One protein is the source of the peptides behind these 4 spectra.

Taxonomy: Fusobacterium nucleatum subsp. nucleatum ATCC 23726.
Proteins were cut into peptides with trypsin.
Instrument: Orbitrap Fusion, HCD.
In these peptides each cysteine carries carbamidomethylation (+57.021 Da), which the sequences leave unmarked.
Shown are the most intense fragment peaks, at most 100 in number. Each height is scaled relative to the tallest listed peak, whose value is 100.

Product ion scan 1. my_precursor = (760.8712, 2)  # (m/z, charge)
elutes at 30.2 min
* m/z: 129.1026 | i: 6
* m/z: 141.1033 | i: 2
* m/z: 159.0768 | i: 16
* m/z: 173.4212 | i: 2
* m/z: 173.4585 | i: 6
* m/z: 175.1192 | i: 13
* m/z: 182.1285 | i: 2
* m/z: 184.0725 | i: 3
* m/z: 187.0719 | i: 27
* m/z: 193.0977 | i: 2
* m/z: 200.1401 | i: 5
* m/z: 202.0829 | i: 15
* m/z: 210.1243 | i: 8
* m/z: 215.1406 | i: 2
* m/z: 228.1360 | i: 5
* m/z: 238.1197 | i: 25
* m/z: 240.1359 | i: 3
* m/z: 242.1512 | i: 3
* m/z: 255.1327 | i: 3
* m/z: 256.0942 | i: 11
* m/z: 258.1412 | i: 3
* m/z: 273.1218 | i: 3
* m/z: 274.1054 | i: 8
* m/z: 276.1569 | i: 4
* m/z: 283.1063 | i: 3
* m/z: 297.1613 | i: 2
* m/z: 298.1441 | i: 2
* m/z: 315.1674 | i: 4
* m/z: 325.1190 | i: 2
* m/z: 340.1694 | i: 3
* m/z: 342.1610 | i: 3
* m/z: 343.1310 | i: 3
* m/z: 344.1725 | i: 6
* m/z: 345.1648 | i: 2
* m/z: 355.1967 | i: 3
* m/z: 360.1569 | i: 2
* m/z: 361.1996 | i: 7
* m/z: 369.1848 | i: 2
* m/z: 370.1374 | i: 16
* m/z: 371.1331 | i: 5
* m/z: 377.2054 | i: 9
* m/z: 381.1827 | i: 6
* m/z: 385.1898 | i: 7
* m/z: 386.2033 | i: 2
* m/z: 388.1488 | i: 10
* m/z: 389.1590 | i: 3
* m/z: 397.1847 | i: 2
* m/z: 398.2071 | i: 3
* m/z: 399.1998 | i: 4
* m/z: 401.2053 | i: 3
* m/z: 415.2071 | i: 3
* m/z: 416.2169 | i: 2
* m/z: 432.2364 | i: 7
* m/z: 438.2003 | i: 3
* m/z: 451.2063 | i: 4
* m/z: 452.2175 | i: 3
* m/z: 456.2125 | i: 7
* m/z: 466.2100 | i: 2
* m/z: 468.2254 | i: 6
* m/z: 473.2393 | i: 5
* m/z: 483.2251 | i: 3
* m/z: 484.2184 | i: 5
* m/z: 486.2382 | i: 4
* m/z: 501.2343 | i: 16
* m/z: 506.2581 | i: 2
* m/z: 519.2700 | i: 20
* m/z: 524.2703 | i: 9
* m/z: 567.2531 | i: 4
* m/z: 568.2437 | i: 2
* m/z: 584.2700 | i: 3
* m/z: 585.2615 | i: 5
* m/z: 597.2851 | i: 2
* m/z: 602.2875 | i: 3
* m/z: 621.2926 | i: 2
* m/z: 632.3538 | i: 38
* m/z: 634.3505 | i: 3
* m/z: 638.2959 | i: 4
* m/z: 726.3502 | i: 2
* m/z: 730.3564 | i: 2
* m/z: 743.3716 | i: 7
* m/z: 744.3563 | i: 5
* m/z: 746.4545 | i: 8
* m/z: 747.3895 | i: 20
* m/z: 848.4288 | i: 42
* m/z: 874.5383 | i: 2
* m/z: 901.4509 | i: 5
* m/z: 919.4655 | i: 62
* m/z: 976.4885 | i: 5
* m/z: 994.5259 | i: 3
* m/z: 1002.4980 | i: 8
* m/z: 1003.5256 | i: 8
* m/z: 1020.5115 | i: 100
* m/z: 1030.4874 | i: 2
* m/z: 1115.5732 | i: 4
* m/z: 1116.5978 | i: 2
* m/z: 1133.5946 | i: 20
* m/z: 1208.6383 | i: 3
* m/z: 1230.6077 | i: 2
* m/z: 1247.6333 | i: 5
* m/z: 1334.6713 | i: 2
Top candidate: DASNLTATDISAWR (confidence 0.99)
Fragment assignments: 159.0768 = a(2), 175.1192 = y(1), 184.0725 = internal SN-H2O, 187.0719 = b(2), 200.1401 = internal NL-CO, 202.0829 = internal SN, 215.1406 = internal LT, 228.1360 = internal NL, 256.0942 = b(3)-H2O, 273.1218 = internal ASN, 274.1054 = b(3), 315.1674 = internal SNL, 344.1725 = y(2)-NH3, 361.1996 = y(2), 370.1374 = b(4)-H2O, 386.2033 = internal ASNL, 388.1488 = b(4), 401.2053 = internal ATDI, 415.2071 = y(3)-NH3, 416.2169 = internal SNLT, 432.2364 = y(3), 473.2393 = a(5), 483.2251 = b(5)-H2O, 501.2343 = b(5), 519.2700 = y(4), 584.2700 = b(6)-H2O, 585.2615 = b(6)-NH3, 602.2875 = b(6), 632.3538 = y(5), 730.3564 = y(6)-NH3, 747.3895 = y(6), 848.4288 = y(7), 901.4509 = y(8)-H2O, 919.4655 = y(8), 1002.4980 = y(9)-H2O, 1020.5115 = y(9), 1115.5732 = y(10)-H2O, 1133.5946 = y(10), 1230.6077 = y(11)-NH3, 1247.6333 = y(11), 1334.6713 = y(12)

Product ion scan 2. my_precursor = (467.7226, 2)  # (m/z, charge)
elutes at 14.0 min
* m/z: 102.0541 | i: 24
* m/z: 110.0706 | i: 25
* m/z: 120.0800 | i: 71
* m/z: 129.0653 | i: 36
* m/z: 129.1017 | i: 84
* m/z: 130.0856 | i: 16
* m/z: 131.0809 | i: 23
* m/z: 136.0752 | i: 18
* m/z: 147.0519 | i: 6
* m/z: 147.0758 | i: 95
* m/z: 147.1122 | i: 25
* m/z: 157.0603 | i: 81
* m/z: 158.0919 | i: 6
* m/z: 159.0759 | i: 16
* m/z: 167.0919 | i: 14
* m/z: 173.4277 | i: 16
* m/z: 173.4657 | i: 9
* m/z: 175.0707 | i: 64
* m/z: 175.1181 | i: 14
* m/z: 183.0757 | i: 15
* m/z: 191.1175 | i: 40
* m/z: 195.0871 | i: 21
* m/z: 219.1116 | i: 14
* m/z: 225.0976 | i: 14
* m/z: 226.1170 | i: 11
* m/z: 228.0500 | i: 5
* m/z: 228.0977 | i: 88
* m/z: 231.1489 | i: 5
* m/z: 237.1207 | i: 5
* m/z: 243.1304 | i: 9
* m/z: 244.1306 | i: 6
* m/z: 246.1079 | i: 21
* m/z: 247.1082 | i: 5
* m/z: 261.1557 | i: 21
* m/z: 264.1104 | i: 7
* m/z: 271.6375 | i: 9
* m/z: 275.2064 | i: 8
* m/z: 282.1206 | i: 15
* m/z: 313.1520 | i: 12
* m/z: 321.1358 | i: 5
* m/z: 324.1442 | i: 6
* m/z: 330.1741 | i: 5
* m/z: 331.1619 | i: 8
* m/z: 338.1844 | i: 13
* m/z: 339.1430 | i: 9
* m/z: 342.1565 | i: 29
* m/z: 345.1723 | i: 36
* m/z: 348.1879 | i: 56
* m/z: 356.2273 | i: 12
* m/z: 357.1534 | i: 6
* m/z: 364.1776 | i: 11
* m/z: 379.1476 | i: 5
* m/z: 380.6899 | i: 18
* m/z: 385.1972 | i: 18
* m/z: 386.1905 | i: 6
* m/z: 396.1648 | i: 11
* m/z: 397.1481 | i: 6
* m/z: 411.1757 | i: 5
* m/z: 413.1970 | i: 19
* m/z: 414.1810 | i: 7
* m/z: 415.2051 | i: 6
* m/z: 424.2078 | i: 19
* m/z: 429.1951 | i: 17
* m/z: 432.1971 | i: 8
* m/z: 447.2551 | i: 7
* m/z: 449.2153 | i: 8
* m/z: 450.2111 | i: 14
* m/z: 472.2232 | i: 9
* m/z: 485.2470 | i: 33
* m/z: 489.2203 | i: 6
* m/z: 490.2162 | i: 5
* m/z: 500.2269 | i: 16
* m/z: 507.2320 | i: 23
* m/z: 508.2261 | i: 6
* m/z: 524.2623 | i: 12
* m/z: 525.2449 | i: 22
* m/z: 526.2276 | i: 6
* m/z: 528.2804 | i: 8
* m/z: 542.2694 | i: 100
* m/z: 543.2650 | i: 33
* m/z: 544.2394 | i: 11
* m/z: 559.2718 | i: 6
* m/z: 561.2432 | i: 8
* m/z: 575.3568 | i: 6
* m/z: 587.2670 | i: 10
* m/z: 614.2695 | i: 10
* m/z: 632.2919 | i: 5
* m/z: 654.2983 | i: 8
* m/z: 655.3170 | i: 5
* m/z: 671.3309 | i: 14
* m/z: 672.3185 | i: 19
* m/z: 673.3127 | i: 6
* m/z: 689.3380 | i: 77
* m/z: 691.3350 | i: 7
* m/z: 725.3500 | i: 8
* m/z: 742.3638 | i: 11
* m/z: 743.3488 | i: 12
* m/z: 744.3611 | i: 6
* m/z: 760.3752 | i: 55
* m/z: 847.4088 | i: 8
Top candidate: SSAFGHSNK (confidence 0.99)
Fragment assignments: 110.0706 = H immonium, 120.0800 = F immonium, 129.1017 = y(1)-H2O, 130.0856 = y(1)-NH3, 131.0809 = internal SA-CO, 147.0758 = a(2), 147.1122 = y(1), 157.0603 = b(2)-H2O, 159.0759 = internal SA, 167.0919 = internal GH-CO, 175.0707 = b(2), 191.1175 = internal AF-CO, 195.0871 = internal GH, 219.1116 = internal AF, 225.0976 = internal HS, 228.0977 = b(3)-H2O, 243.1304 = y(4)++, 244.1306 = y(2)-NH3, 246.1079 = b(3), 261.1557 = y(2), 264.1104 = internal GHS-H2O, 271.6375 = y(5)++, 282.1206 = internal GHS, 330.1741 = y(3)-H2O, 331.1619 = y(3)-NH3, 339.1430 = internal HSN, 342.1565 = internal FGH, 345.1723 = y(6)++, 348.1879 = y(3), 380.6899 = y(7)++, 396.1648 = internal GHSN, 413.1970 = internal AFGH, 415.2051 = y(8)-H2O++, 424.2078 = y(8)++, 485.2470 = y(4), 524.2623 = y(5)-H2O, 525.2449 = y(5)-NH3, 542.2694 = y(5), 671.3309 = y(6)-H2O, 672.3185 = y(6)-NH3, 689.3380 = y(6), 742.3638 = y(7)-H2O, 743.3488 = y(7)-NH3, 760.3752 = y(7), 847.4088 = y(8)

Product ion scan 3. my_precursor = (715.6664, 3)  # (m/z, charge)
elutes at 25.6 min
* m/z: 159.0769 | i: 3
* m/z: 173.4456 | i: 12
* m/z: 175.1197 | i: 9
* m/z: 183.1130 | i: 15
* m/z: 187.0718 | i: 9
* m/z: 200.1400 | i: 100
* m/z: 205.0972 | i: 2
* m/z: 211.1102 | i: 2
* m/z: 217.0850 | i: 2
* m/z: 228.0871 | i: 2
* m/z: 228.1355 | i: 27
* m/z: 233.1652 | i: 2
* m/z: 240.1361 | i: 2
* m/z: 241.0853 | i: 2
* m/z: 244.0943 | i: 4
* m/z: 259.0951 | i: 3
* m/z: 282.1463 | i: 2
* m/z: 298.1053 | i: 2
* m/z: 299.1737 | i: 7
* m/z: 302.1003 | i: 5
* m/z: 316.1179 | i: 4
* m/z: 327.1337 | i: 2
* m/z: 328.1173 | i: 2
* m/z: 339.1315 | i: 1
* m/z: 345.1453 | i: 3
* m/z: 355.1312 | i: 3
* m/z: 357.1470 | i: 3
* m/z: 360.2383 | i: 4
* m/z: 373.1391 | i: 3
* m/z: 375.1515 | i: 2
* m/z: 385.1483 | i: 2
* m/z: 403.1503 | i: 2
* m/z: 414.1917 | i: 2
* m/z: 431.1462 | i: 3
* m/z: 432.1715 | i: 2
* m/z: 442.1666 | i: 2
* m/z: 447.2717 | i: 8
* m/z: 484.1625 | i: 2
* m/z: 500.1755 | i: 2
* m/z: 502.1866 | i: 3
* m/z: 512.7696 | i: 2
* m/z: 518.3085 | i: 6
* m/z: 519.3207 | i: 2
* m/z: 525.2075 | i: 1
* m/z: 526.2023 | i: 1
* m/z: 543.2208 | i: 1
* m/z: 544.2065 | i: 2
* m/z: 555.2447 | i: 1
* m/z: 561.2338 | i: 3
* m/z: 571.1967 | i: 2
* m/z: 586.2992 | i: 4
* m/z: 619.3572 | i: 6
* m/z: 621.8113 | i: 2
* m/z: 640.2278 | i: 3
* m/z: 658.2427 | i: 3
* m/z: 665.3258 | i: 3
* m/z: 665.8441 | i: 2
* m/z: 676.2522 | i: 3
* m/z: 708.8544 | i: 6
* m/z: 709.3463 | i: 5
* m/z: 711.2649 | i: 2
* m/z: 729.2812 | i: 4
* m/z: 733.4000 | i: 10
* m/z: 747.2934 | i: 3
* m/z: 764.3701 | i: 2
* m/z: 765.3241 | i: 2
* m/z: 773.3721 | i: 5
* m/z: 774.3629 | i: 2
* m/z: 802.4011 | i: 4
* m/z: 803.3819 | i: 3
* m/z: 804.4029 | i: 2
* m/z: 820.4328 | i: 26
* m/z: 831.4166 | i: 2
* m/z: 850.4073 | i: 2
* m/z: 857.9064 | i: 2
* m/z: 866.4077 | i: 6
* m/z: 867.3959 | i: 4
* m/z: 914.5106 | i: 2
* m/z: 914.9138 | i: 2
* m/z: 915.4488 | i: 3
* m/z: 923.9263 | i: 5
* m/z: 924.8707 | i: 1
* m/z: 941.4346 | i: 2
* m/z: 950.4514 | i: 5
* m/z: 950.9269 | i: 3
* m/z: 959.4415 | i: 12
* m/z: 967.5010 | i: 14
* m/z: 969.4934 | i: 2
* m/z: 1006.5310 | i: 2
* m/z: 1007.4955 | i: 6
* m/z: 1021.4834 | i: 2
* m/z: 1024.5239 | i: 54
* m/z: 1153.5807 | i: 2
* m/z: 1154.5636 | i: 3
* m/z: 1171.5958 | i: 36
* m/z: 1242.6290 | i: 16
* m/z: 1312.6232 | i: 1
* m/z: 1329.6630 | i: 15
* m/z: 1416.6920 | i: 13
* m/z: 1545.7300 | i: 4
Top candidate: NIADGEESSAFGFSNTASGKR (confidence 0.99)
Fragment assignments: 159.0769 = internal SA, 175.1197 = y(1), 187.0718 = internal AD, 200.1400 = a(2), 205.0972 = internal FG, 211.1102 = b(2)-NH3, 217.0850 = internal ES, 228.1355 = b(2), 241.0853 = internal EE-H2O, 244.0943 = internal ADG, 259.0951 = internal EE, 282.1463 = b(3)-NH3, 298.1053 = internal GEE-H2O, 299.1737 = b(3), 302.1003 = internal DGE, 316.1179 = internal GEE, 360.2383 = y(3), 373.1391 = internal ADGE, 375.1515 = internal ESSA, 403.1503 = internal GEES, 431.1462 = internal DGEE, 447.2717 = y(4), 512.7696 = y(10)++, 518.3085 = y(5), 586.2992 = y(11)++, 619.3572 = y(6), 621.8113 = y(12)++, 708.8544 = y(14)++, 733.4000 = y(7), 764.3701 = y(15)-H2O++, 773.3721 = y(15)++, 820.4328 = y(8), 866.4077 = y(17)++, 914.9138 = y(18)-H2O++, 923.9263 = y(18)++, 950.9269 = y(19)-NH3++, 959.4415 = y(19)++, 967.5010 = y(9), 1007.4955 = y(10)-NH3, 1024.5239 = y(10), 1153.5807 = y(11)-H2O, 1154.5636 = y(11)-NH3, 1171.5958 = y(11), 1242.6290 = y(12), 1312.6232 = y(13)-NH3, 1329.6630 = y(13), 1416.6920 = y(14), 1545.7300 = y(15)

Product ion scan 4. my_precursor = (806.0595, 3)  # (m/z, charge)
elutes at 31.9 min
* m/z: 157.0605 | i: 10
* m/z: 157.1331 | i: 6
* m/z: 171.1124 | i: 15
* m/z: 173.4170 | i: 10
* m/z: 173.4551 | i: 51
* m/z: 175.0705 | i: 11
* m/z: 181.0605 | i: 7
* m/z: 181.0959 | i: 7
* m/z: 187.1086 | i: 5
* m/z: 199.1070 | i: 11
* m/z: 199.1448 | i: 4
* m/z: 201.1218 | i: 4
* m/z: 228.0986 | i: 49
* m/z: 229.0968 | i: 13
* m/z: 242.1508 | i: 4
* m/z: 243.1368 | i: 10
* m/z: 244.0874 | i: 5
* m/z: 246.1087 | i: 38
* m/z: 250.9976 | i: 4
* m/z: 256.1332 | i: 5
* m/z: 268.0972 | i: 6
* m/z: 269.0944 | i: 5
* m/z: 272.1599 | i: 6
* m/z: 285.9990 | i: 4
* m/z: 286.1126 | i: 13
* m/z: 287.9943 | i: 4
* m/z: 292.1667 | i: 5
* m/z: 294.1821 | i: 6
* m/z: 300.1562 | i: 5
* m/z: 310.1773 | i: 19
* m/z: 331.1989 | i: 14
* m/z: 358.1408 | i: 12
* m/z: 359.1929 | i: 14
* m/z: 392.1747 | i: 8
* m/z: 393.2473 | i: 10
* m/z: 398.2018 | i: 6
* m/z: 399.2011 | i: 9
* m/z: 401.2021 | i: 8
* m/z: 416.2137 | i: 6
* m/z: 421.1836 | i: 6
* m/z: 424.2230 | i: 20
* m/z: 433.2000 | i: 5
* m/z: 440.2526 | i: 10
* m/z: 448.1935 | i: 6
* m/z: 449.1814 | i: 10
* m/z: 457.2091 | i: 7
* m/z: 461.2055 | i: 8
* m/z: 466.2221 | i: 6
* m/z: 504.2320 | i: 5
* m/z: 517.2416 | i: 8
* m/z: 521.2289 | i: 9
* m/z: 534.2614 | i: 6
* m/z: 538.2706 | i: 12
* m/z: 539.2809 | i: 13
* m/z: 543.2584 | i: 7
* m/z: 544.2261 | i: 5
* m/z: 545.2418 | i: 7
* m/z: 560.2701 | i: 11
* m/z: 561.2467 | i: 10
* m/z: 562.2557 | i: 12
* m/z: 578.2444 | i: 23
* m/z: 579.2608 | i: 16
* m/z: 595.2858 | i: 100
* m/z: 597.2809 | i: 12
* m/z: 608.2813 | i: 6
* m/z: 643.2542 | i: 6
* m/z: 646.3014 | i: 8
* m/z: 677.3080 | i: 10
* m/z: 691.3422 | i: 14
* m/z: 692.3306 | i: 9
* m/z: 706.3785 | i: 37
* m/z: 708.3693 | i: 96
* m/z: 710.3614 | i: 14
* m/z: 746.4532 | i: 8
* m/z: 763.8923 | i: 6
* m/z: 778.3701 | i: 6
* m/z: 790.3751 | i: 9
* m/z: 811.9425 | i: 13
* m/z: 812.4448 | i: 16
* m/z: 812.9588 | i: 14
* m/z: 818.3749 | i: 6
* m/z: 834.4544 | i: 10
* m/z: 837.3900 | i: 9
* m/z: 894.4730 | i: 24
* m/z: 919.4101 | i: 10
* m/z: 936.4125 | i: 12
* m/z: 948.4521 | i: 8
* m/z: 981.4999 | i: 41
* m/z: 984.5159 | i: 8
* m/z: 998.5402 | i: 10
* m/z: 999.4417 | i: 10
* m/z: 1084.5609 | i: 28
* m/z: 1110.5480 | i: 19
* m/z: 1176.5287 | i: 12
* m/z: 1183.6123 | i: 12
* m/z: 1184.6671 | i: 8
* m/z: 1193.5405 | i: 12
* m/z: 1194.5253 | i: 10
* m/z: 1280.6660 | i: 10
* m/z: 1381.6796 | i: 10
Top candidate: SSAIGYNNEVTGLESSVLGNNYK (confidence 0.99)
Fragment assignments: 157.0605 = b(2)-H2O, 171.1124 = internal IG, 175.0705 = b(2), 187.1086 = internal SV, 201.1218 = internal VT, 228.0986 = b(3)-H2O, 242.1508 = internal AIG, 243.1368 = internal LE, 246.1087 = b(3), 272.1599 = internal SAI, 286.1126 = internal GNN, 292.1667 = y(2)-H2O, 300.1562 = internal GLE, 310.1773 = y(2), 331.1989 = a(4), 359.1929 = b(4), 398.2018 = b(5)-H2O, 399.2011 = internal LGNN, 401.2021 = internal TGLE, 416.2137 = b(5), 424.2230 = y(3), 449.1814 = internal GYNN, 521.2289 = y(4)-NH3, 538.2706 = y(4), 595.2858 = y(5), 691.3422 = y(13)++, 708.3693 = y(6), 894.4730 = y(8), 936.4125 = b(9), 981.4999 = y(9), 1110.5480 = y(10), 1176.5287 = b(12)-NH3, 1193.5405 = b(12), 1280.6660 = y(12), 1381.6796 = y(13)

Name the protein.
Hep/Hag repeat protein (HMPREF0397_0591, D5RBK6).

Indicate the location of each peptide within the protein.
NIADGEESSAFGFSNTASGKR (73-93), SSAFGHSNK (94-102), SSAIGYNNEVTGLESSVLGNNYK (108-130), DASNLTATDISAWR (280-293).

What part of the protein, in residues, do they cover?
A total of 67 of 617 residues (11%).